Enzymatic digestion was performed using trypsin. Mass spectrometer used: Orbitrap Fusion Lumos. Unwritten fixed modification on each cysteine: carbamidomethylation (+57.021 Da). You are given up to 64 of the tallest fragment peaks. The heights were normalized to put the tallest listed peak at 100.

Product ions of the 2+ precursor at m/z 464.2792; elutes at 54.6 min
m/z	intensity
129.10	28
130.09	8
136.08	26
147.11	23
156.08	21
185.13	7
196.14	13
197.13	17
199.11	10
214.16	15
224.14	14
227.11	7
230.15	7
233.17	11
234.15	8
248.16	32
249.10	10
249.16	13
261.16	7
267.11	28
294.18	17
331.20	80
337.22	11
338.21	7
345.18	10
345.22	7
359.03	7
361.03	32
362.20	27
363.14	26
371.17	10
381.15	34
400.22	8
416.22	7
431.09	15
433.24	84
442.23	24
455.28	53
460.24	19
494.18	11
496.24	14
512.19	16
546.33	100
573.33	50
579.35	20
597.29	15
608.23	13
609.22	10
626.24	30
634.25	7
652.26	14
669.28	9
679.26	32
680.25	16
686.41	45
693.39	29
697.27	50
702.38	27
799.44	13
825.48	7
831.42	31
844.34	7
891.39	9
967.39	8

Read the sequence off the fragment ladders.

The precursor is at m/z 464.2792, its charge is 2+, and its neutral mass is 926.544 Da.

y ladder (C-terminus first), start = water + proton (19.018):
y1 147.11: +128.09 = K
y2 234.15: +87.04 = S
y3 331.20: +97.05 = P
y4 460.24: +129.04 = E
y5 573.33: +113.09 = L/I
y6 686.41: +113.08 = L/I
Difference between MH+ and the last y ion: 241.14 = a mass that would fit L/I + Q

These singly charged ions give only part of the sequence: (241.14 Da)LLEPSK. L = Leu or Ile.

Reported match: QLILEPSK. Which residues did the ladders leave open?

241.14 = QL (calculated 241.143)
Calculated mass 926.544 Da; observed 926.544 Da.

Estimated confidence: high
Ions assigned: 331.20 is y3, 455.28 is p-H2O 2+, 573.33 is y5, 686.41 is y6, 129.10 is y1-H2O, 442.23 is y4-H2O, 147.11 is y1, 579.35 is b5-H2O, 460.24 is y4, 214.16 is a2, 224.14 is b2-H2O, 337.22 is b3-H2O, 234.15 is y2, 130.09 is y1-NH3, 338.21 is b3-NH3
Likely co-fragmented peptide: EHNMNAFLANTK [z=3] - 248.16 is y2, 267.11 is b2, 362.20 is y3, 381.15 is b3, 433.24 is y4, 512.19 is b4, 546.33 is y5, 626.24 is b5, 693.39 is y6, 697.27 is b6, 844.34 is b7